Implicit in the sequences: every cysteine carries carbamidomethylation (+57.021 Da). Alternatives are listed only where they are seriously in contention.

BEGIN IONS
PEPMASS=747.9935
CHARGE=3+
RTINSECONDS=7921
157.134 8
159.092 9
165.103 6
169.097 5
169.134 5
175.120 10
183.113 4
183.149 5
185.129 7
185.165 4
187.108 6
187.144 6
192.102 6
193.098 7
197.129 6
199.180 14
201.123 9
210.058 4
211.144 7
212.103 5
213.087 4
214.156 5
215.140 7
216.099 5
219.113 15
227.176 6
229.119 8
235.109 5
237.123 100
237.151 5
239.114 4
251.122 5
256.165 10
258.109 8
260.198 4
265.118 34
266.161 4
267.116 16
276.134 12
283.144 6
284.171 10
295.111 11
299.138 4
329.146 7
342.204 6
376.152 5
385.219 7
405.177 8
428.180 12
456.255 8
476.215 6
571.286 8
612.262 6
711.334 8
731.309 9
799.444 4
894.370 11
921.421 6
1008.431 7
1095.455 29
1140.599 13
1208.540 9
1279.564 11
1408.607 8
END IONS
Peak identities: y2 = 284.171, y3 = 385.219, y4 = 456.255, y5 = 571.286, y6 = 731.309, y7 = 894.370, y8 = 1008.431, y9 = 1095.455, y10 = 1208.540, y11 = 1279.564, y12 = 1408.607, b2 = 265.118, b3 = 428.180, y2-H2O = 266.161, a2 = 237.123, AL-CO internal = 157.134, LS-H2O internal = 183.113, AL internal = 185.129, LS internal = 201.123, TH internal = 239.114, QE internal = 258.109, YM-CO internal = 267.116, FQ internal = 276.134, YM internal = 295.111, QEA internal = 329.146, FQE internal = 405.177, FQEA internal = 476.215
Peptide matches: {"TYYMFQEALSNYCDATHK": "very high"}
Chemical formula: C99H140N24O32S2; Calculated mass: 2240.9507 Da; Mass error: +3.6 ppm; Share of listed intensity explained: 60%; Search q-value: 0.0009; Protein match: SH3 domain-containing protein (CELE_F49E2.2, A6ZJ46); Species: Caenorhabditis elegans; Observed mass: 2240.959 Da; Order not shown by the fragments: T1-Y2, M4-Q6, H17-K18

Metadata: Organisms in this study: Caenorhabditis elegans and Homo sapiens. The proteins were cleaved with trypsin. These are HCD spectra acquired on Q Exactive HF.